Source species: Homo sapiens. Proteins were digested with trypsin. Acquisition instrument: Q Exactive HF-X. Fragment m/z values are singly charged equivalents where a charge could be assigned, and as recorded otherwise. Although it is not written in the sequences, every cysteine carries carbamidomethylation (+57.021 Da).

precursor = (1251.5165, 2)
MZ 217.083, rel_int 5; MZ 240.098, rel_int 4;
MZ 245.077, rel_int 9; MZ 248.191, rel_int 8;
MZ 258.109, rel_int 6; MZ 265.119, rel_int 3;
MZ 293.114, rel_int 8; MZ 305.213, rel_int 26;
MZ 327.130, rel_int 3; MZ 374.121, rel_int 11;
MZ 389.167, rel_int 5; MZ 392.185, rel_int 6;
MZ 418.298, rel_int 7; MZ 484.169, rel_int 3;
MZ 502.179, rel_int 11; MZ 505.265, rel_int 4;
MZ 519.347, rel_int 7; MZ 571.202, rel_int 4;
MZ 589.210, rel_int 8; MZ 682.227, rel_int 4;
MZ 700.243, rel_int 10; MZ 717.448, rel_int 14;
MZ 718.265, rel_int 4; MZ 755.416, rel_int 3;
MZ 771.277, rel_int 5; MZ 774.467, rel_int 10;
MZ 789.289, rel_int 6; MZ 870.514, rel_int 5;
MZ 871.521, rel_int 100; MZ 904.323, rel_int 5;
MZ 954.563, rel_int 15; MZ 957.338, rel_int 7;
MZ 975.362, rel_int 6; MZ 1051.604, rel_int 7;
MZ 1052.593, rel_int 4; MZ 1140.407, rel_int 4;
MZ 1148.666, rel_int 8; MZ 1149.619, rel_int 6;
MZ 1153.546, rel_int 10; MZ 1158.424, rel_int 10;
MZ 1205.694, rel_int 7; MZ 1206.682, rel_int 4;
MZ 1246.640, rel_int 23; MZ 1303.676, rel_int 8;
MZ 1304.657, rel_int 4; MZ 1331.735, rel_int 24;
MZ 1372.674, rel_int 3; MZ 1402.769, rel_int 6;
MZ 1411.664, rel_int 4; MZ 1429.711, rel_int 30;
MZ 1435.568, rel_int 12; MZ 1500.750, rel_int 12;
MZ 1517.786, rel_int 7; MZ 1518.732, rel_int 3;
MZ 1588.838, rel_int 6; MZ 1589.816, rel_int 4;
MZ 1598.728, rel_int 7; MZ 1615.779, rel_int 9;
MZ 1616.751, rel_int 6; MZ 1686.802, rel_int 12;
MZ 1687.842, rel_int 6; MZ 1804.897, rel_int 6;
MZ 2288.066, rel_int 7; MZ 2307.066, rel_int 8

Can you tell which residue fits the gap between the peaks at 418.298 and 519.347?
The step is 101.049; threonine (T) has residue mass 101.048 and matches it.

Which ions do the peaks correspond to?
248.191 y2 +PK[+4.0251]; 305.213 y3 +G; 418.298 y4 +L; 519.347 y5 +T; 717.448 y7 +PT; 774.467 y8 +G; 871.521 y9 +P; 1246.640 y12 +PPT[+79.9663]; 1303.676 y13 +G; 1598.728 y16 +AGS[+79.9663]; 245.077 b2 +DE; 374.121 b3 +E; 502.179 b4 +Q; 589.210 b5 +S; 718.265 b6 +E; 789.289 b7 +A; 904.323 b8 +D; 975.362 b9 +A; 954.563 y10-H3PO4; 1051.604 y11-H3PO4; 1148.666 y12-H3PO4; 1205.694 y13-H3PO4; 1372.674 y14-H3PO4; 1429.711 y15-H3PO4; 1500.750 y16-H3PO4; 1615.779 y17-H3PO4; 1686.802 y18-H3PO4; 484.169 b4-H2O; 571.202 b5-H2O; 700.243 b6-H2O; 771.277 b7-H2O; 957.338 b9-H2O; 1158.424 b12-H3PO4; 217.083 a2; 240.098 int. EQ-H2O; 258.109 int. EQ

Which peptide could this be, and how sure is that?
DEEQSEADAGS[+79.9663]GPPT[+79.9663]PGPTTLGPK[+4.0251]
Reliability: 0.99
Also possible: none

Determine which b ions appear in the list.
b2, b3, b4, b5, b6, b7, b8 and b9.

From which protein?
Helicase SRCAP (SRCAP, Q6ZRS2), residues 558 to 581.

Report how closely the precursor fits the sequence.
We calculate m/z 1251.5166, so the error is -0.1 ppm.

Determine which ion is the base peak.
m/z 871.521 represents y9, namely the last 9 residues (PGPTTLGPK), charge 1+.